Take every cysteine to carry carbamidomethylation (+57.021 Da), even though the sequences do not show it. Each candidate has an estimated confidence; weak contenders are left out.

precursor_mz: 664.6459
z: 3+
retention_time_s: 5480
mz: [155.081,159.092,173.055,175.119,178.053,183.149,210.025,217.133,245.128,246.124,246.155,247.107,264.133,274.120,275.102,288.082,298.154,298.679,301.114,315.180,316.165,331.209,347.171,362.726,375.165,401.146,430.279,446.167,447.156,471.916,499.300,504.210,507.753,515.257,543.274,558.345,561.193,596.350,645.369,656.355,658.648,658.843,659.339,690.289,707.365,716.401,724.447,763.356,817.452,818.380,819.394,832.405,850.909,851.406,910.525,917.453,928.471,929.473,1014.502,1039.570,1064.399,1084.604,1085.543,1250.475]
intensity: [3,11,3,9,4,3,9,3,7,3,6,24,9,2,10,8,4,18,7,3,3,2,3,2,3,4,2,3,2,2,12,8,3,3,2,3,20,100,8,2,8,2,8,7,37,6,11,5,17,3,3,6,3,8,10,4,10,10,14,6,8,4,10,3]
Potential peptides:
#1 QYGDDPGGYEWKPPAGVR - 99%
Elemental formula: C90H126N24O28
Bonds covered: 10 of 17
Ions assigned:
mz,ion
596.350,y6
707.365,y13^2
561.193,b5-H2O
298.679,y6^2
499.300,y5
159.092,immonium W
724.447,y7
275.102,b2-NH3
910.525,y8
175.119,y1
264.133,a2
288.082,internal GDD
658.648,prec-H2O^3
1064.399,b10-H2O
504.210,internal PGGYE
690.289,internal PGGYEW
1039.570,y9
1250.475,b11-H2O
155.081,internal PG
446.167,b4-H2O
173.055,internal GD
850.909,y16^2
315.180,internal WK
375.165,internal PGGY
658.843,y12^2
274.120,b2-H2O
331.209,y3
447.156,b4-NH3
362.726,y7^2

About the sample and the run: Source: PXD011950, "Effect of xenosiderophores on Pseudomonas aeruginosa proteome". The sample was sourced from Pseudomonas aeruginosa PAO1. Cells lysed by sonication; protein precipitated with ammonium acetate in methanol, reduced, alkylated and digested with trypsin; nanoLC-MS/MS on an EASY-nLC 1000 with a Q Exactive Plus, label-free shotgun proteomics. Recorded for this sample: strain: PAO1; material: cell lysate; medium: iron-starvation medium. Digestion: trypsin.